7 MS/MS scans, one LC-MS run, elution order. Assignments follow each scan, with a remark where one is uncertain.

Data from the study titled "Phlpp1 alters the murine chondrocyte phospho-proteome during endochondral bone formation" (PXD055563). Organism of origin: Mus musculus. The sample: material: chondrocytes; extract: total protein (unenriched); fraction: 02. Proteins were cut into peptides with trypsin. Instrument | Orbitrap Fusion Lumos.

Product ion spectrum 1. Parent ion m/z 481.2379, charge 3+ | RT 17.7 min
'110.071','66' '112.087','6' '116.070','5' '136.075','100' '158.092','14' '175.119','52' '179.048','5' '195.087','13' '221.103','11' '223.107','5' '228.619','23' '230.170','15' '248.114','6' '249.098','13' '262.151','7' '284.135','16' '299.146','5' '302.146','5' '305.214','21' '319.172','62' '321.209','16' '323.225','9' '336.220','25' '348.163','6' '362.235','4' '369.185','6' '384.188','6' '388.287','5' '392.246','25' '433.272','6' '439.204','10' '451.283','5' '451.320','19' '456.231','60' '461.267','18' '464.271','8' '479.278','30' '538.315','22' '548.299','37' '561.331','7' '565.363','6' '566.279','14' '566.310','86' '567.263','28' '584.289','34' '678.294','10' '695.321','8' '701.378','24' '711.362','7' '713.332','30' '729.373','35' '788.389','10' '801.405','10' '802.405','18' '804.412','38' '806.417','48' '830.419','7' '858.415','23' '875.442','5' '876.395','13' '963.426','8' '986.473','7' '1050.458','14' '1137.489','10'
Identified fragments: y1 at 175.119, y2 at 262.151, y3 at 319.172, y4 at 456.231, y4^2 at 228.619, y5 at 584.289, y6 at 713.332, y7 at 876.395, y8 at 963.426, y9 at 1050.458, b1 at 392.246, b2 at 479.278, b3 at 566.310, b4 at 729.373, b5 at 858.415, b6 at 986.473, y1-17 at 158.092, y3-17 at 302.146, y4-17 at 439.204, y5-18 at 566.279, y5-17 at 567.263, y5-17^2 at 284.135, y6-18 at 695.321, y6-18^2 at 348.163, b2-18 at 461.267, b3-18 at 548.299, b4-18 at 711.362, a2 at 451.283, a3 at 538.315, a4 at 701.378, a5 at 830.419, internal HG at 195.087, immonium H at 110.071, immonium R-17 at 112.087, immonium Y at 136.075, intact tag at 305.214
Proposed peptides:
1. [TMTpro]-SSSYEQHGSR: very strong, 99%
Calculated monoisotopic mass: 1440.6918 Da
Cleavages seen: 9 of 9
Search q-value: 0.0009
Peptide ends: one end was not made by the enzyme
Order not shown by the fragments: none

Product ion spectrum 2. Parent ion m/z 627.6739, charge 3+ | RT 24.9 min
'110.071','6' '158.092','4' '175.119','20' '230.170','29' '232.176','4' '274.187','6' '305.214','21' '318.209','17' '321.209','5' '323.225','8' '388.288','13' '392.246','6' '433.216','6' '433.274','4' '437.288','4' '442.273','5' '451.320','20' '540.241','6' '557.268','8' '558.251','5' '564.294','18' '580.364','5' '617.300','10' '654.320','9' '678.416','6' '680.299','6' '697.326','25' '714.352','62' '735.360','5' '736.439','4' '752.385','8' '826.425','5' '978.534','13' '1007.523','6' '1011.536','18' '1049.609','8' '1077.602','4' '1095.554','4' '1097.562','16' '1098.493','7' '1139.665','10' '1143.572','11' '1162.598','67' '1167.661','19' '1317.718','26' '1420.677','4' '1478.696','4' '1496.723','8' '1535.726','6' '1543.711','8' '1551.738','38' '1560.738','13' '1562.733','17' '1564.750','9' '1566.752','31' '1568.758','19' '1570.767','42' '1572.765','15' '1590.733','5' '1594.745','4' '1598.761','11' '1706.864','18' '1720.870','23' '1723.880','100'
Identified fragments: y1 at 175.119, y4 at 433.216, y6 at 617.300, y7 at 714.352, y11 at 1317.718, b1 at 392.246, b3 at 564.294, b6 at 735.360, b7 at 1167.661, y1-17 at 158.092, y7-17 at 697.326, a7 at 1139.665, internal PPSGSN at 540.241, intact tag at 305.214
Proposed peptides:
1. [TMTpro]-SGN[Deamidated]GGGK[TMTpro]PPSGSNR: very strong, 98%
Calculated monoisotopic mass: 1879.9997 Da
Cleavages seen: 7 of 13
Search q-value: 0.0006
Order not shown by the fragments: G2-N3, P9-S10, G11-N13

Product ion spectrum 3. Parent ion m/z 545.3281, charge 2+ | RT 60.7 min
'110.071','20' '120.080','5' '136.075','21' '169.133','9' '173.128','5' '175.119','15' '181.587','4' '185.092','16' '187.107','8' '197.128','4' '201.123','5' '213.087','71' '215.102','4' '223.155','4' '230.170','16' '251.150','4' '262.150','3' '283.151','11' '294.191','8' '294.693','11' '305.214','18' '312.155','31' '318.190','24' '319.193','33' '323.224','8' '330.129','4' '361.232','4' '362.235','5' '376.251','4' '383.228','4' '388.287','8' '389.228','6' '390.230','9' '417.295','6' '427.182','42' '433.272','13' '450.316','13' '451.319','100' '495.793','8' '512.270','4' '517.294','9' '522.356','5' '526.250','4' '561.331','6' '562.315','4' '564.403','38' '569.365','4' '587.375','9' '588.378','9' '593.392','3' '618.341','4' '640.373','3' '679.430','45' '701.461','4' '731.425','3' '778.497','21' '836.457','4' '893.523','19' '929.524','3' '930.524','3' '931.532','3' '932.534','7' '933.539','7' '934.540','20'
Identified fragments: y1 at 451.319, y2 at 564.403, y3 at 679.430, y4 at 778.497, y5 at 893.523, y6^2 at 495.793, b2 at 197.128, b3 at 312.155, b5 at 526.250, a2 at 169.133, internal DVD at 330.129, internal PDVD at 427.182, intact tag at 305.214
Proposed peptides:
1. VPDVDIK[TMTpro]: very strong, 99%
Calculated monoisotopic mass: 1088.6402 Da
Cleavages seen: 6 of 6
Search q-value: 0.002
Order not shown by the fragments: none

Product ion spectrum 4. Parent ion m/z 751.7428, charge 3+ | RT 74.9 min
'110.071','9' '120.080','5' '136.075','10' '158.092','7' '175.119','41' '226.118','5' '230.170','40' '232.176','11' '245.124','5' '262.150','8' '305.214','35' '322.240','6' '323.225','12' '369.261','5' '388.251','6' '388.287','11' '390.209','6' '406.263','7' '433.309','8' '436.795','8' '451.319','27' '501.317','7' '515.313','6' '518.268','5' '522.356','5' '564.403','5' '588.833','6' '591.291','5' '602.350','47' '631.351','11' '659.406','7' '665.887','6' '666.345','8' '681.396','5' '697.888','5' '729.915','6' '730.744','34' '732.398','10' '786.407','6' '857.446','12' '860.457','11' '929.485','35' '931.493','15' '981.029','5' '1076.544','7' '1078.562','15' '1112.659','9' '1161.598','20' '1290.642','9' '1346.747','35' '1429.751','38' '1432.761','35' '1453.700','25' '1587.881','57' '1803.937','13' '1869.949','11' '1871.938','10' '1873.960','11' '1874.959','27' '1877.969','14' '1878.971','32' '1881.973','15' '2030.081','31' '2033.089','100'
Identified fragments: y1 at 175.119, y2 at 262.150, y16^2 at 860.457, b15 at 1877.969, y1-17 at 158.092, y2-17 at 245.124, b2-18 at 515.313, b3-18 at 602.350, b6-18 at 931.493, b14-17 at 1803.937, intact tag at 305.214, b15 iso1 at 1878.971
Proposed peptides:
1. [TMTpro]-DLSNNTMSLSVRTPGLSR at M+1: weak, 55%
2. [TMTpro]-M[Oxidation]VDPEK[TMTpro]PQLGMIDR: very weak, 10%
Another sequence also explains some of the peaks.

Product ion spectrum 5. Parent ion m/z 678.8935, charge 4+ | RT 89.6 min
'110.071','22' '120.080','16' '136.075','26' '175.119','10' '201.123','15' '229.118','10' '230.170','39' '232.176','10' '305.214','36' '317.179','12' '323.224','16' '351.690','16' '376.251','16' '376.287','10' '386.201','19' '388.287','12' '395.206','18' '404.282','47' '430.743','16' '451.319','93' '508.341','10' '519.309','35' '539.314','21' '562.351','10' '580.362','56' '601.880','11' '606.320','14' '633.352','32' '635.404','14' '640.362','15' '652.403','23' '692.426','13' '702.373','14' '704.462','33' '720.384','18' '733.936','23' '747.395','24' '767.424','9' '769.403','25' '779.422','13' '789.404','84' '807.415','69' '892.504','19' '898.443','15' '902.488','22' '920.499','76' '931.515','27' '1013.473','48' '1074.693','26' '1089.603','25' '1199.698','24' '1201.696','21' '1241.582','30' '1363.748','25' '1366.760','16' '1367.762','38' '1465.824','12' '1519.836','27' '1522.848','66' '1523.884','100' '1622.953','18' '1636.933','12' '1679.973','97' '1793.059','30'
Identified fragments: y1 at 451.319, y4 at 704.462, y7 at 1074.693, y8^2 at 601.880, y9^2 at 652.403, y10^2 at 733.936, y11 at 1523.884, y12 at 1622.953, y13 at 1679.973, y14 at 1793.059, b1 at 404.282, b2 at 519.309, b3 at 633.352, b4 at 720.384, b5 at 807.415, b6 at 920.499, b4-18 at 702.373, b5-18 at 789.404, b6-18 at 902.488, a1 at 376.287, a5 at 779.422, a6 at 892.504, internal SL at 201.123, immonium Y at 136.075, intact tag at 305.214
Proposed peptides:
1. [TMTpro]-VN[Deamidated]NSSLIGVGYTQTLRPGVK[TMTpro]: strong, 95%
Calculated monoisotopic mass: 2711.5467 Da
Cleavages seen: 15 of 19
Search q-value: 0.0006
Order not shown by the fragments: T14-R16, P17-V19

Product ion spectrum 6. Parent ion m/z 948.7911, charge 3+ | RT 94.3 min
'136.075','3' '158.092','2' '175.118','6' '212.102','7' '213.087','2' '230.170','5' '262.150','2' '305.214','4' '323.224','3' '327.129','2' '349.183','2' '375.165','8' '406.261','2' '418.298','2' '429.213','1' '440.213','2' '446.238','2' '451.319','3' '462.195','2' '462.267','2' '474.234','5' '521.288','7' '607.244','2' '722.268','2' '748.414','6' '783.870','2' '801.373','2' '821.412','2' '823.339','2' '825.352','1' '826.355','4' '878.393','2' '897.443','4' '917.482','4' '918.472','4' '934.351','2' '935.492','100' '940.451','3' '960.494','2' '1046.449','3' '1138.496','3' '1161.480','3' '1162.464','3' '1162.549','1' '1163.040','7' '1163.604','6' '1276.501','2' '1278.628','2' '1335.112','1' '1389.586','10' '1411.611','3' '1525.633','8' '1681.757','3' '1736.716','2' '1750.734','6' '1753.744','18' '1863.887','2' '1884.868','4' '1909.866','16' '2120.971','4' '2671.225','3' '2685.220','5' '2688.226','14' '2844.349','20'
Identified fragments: y1 at 175.118, y2 at 262.150, y3 at 349.183, y4 at 462.267, y8 at 935.492, y10 at 1163.604, y11 at 1278.628, y17 at 1884.868, y21^2 at 1162.549, b1 at 406.261, b2 at 521.288, b4 at 748.414, b6 at 960.494, b13 at 1681.757, b15 at 1909.866, b17 at 2120.971, y1-17 at 158.092, y7-17 at 821.412, y8-18 at 917.482, y8-17 at 918.472, precursor at 2844.349, internal NP at 212.102, internal PD at 213.087, internal NPD at 327.129, internal PNY at 375.165, internal DLNP at 440.213, internal PNYV at 474.234, immonium Y at 136.075, intact tag at 305.214
Proposed peptides:
1. [TMTpro]-TDLNPDNLQGGDDLDPNYVLSSR with a sodium ion in place of a proton (+21.982 Da) (unlocalised): strong, 90%

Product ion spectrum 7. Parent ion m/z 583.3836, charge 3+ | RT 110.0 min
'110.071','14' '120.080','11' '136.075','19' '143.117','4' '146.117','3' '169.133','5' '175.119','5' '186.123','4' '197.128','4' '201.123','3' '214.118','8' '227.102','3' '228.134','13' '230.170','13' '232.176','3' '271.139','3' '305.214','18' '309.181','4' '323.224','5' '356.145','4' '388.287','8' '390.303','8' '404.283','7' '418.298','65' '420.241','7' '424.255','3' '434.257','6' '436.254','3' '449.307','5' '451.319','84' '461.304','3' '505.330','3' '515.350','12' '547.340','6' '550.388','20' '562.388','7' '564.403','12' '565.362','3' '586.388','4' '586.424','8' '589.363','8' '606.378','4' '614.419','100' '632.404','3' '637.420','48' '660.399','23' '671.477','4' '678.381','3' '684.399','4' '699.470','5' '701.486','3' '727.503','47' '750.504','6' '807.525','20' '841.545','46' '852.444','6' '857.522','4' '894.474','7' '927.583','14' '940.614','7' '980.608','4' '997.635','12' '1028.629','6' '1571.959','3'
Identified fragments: y1 at 451.319, y2 at 550.388, y3 at 637.420, y4 at 750.504, y5 at 807.525, b1 at 418.298, b2 at 515.350, b3 at 614.419, b4 at 727.503, b5 at 841.545, b6 at 940.614, b7 at 997.635, b7-17 at 980.608, a1 at 390.303, a3 at 586.424, internal PV-28 at 169.133, internal NV-28 at 186.123, internal PV at 197.128, internal IS at 201.123, internal NV at 214.118, internal IN at 228.134, internal NVG at 271.139, internal PVIN at 424.255, intact tag at 305.214
Proposed peptides:
1. [TMTpro]-LPVINVGISVK[TMTpro] at M+1: very strong, 99%
Calculated monoisotopic mass: 1746.1264 Da
Cleavages seen: 10 of 10
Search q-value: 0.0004
Order not shown by the fragments: none